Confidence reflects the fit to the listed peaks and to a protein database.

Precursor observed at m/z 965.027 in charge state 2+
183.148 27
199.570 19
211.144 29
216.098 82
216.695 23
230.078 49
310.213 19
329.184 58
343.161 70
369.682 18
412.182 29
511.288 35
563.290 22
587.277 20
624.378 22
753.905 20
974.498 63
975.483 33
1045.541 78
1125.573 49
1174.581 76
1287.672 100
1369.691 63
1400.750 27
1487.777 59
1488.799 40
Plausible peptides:
  TNILSIIEAPTVIEEMR	secure, 99%
Formula: C84H145N21O28S
Calculated mass: 1928.0289 Da
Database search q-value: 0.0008
Precursor neutral mass: 1928.039 Da
Order taken from the database: T1-N2, P10-R17
Fragment assignments: b2 (216.098) | b3 (329.184) | b5-H2O (511.288) | b6-H2O (624.378) | y8 (974.498) | y9 (1045.541) | y10 (1174.581) | y11 (1287.672) | y12 (1400.750) | y13 (1487.777)

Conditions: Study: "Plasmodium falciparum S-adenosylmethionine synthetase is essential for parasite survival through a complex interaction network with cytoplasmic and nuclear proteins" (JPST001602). Experimental condition: organism: Plasmodium falciparum; strain: NF54; extract: streptavidin pull-down of biotinylated proteins; method: nanoLC-MS/MS Orbitrap Exploris 480 DDA positive mode. Proteins were digested with trypsin. Which fragmentation method? HCD.